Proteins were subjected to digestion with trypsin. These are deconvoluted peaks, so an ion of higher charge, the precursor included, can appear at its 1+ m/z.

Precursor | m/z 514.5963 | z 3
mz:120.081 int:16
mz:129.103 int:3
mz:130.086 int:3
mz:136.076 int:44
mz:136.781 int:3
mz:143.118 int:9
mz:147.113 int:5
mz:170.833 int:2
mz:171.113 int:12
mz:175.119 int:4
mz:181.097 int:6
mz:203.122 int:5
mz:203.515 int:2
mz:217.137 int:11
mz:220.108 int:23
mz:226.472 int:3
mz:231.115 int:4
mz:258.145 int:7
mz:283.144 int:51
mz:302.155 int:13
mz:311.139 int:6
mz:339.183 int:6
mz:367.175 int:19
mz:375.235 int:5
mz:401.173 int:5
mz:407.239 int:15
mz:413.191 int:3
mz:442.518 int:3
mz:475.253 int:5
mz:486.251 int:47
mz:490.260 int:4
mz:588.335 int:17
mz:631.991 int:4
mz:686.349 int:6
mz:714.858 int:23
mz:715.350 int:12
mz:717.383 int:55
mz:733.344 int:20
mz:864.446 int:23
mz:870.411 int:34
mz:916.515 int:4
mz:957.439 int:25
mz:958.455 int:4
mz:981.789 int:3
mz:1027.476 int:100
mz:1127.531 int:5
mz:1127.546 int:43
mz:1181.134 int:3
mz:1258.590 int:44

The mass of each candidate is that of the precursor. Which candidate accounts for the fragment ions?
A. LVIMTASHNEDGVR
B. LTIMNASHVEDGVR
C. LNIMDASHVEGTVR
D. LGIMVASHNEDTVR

Which one? D, LGIMVASHNEDTVR. A count of matched b and y ions gives 2 for A, 2 for B, 3 for C and 12 for D.

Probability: 99%
Annotated peaks: 175.12: y1 | 375.24: y3 | 490.26: y4 | 733.34: y6 | 367.18: y6^2 | 870.41: y7 | 957.44: y8 | 1127.55: y10 | 1258.59: y11 | 686.35: y12^2 | 714.86: y13^2 | 171.11: b2 | 715.35: y6-18 | 143.12: a2 | 258.15: int. VAS | 302.16: int. GIM